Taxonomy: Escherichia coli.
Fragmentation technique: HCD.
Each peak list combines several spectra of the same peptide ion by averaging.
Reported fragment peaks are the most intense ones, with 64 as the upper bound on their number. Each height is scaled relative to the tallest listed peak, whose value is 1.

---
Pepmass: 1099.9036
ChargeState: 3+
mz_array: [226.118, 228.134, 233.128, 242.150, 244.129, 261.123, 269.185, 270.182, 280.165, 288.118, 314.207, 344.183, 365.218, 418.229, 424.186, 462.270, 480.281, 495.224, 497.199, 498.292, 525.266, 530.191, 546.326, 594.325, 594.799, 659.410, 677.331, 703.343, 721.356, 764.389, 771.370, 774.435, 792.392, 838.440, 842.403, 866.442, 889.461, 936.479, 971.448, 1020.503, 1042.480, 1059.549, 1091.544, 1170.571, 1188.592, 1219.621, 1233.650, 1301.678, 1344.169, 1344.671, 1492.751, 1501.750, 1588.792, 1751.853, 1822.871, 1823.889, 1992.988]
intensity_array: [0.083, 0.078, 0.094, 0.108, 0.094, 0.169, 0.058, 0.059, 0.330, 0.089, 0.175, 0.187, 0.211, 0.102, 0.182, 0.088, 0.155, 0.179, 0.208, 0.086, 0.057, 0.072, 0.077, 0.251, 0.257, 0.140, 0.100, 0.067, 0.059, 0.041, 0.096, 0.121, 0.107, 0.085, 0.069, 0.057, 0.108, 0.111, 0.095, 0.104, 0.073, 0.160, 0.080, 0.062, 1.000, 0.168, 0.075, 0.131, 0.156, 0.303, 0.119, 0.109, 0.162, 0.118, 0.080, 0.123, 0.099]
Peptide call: TVIPSLPYYASLGLAYSAELPAMDDLKAEAK
Assignment confidence: very strong
Other possibilities: none
Mods: none | Calculated monoisotopic mass: 3296.6890 Da | Explained intensity: 62% | Protein's organism: Escherichia coli | Stretches of unproven order: T1-I3, P4-S5, P7-L12, G13-L14, A18-E19, A28-K31
Peak identities: 1188.59 is y11; 1344.67 is y25(2+) M+1; 594.80 is y11(2+); 424.19 is int PYY; 495.22 is int PYYA; 314.21 is b3; 261.12 is int PY; 1588.79 is y15; 1344.17 is y25(2+); 480.28 is b5-18; 659.41 is y6; 1301.68 is y12; 1823.89 is y17 M+1; 774.44 is y7; 1492.75 is y28(2+); 1751.85 is y16; 1501.75 is y14; 242.15 is int GLA; 889.46 is y8; 1020.50 is y9; 418.23 is y4; 1992.99 is y19; 233.13 is int PY-28; 288.12 is int SAE; 498.29 is b5; 1822.87 is y17; 1091.54 is y10; 546.33 is y5; 530.19 is int PAMDD; 1170.57 is y11-18; 721.36 is int PSLPYY